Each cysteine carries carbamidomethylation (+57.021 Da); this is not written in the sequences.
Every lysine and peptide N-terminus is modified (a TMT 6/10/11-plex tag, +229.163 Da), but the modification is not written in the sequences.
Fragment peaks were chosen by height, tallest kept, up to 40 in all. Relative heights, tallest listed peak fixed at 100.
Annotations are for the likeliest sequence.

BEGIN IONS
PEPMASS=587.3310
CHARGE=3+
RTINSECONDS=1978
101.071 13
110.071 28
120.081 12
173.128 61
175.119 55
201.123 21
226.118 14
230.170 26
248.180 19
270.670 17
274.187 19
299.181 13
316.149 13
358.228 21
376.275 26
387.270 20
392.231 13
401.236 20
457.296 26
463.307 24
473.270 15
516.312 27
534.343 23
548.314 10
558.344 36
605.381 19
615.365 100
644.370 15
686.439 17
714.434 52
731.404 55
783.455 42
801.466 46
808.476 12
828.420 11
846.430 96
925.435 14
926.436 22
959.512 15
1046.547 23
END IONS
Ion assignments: y1 +R (175.119), y2 +V (274.187), y3 +I (387.270), y4 +E (516.312), y5 +Q (644.370), y6 +S (731.404), y7 +D (846.430), y8 +I (959.512), y9 +S (1046.547), b1 +Q (358.228), b2 +V (457.296), b3 +T (558.344), b4 +G (615.365), b5 +V (714.434), b6 +S (801.466), y7-H2O (828.420), b6-H2O (783.455), a5 (686.439), int. VT-CO (173.128), int. VT (201.123), int. SID (316.149), Imm-Q (101.071), intact tag (230.170)
Candidates, best first:
1. QVTGVSIDSQEIVR | 99%
Mods: only the fixed ones | Monoisotopic mass: 1758.9679 Da | Error: +1.9 ppm | Backbone bonds with an ion: 13 of 13 | Order not shown by the fragments: none

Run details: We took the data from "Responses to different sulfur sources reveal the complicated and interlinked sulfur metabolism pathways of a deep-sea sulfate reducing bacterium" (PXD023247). The biological source of the sample is Oceanidesulfovibrio marinus. Protein digestion was performed with trypsin. Spectra were acquired by HCD fragmentation; the instrument was Q Exactive Plus.